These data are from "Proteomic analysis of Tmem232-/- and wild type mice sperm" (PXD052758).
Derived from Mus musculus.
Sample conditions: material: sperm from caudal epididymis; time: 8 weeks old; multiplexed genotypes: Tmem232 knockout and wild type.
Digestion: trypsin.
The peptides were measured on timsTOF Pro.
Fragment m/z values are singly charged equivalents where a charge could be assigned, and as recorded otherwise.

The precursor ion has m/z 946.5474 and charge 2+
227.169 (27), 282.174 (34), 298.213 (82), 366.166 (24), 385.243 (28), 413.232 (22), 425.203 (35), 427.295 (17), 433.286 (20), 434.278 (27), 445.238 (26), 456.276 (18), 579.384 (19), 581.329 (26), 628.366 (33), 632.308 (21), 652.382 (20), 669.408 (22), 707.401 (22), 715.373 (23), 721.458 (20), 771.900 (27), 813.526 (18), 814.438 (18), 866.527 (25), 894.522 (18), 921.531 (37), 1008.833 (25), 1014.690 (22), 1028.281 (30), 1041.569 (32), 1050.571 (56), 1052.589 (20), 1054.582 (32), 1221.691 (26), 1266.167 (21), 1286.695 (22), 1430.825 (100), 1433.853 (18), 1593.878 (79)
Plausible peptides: unidentified
Observed mass: 1891.080 Da